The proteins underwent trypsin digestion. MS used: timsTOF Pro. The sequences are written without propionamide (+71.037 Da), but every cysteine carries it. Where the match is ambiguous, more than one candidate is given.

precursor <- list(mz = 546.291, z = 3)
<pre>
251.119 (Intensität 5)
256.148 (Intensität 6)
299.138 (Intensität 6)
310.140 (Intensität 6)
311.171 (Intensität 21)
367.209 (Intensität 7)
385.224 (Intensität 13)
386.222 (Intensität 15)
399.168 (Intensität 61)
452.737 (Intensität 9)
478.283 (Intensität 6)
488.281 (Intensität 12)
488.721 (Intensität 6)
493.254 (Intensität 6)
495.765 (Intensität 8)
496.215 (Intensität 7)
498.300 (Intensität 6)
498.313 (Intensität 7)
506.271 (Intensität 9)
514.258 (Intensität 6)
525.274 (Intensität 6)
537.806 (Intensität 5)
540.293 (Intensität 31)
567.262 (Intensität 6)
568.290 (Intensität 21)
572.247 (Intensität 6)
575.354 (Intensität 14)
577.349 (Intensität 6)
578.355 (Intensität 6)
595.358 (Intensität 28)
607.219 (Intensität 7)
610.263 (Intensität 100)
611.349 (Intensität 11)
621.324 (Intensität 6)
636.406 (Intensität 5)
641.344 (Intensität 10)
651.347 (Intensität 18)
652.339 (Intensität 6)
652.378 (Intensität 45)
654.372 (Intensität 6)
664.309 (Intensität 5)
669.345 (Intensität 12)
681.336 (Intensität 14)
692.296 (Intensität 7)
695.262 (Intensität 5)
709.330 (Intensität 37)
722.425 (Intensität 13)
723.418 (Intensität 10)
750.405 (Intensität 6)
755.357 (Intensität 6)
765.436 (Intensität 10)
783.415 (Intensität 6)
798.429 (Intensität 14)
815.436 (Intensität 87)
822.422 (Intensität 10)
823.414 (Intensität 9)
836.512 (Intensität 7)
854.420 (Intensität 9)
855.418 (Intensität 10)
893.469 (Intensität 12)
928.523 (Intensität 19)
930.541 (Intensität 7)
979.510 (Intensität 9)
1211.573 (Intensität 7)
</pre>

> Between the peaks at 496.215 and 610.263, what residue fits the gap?
The interval measures 114.048 and matches asparagine (N), residue mass 114.043.

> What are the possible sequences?
PWDPNVLYGPLHTK
Estimated confidence: very strong
Close rivals: n/a

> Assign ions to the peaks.
256.148 a2
311.171 internal PNV
367.209 y3-H2O
385.224 y3
399.168 b3
496.215 b4
498.300 y4
540.293 parent-H2O+++
577.349 y5-H2O
595.358 y5
610.263 b5
652.378 y6
681.336 a6
692.296 b6-NH3
709.330 b6
798.429 y7-NH3
815.436 y7
822.422 b7
928.523 y8

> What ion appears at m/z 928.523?
m/z 928.523 is assigned as y8, that is, the last 8 residues (LYGPLHTK), charge 1+.

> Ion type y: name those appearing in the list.
y3, y4, y5, y6, y7 and y8.

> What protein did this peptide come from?
Alpha-aminoadipic semialdehyde dehydrogenase (ALDH7A1, P49419), residues 362 to 375.

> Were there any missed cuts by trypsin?
Zero missed sites.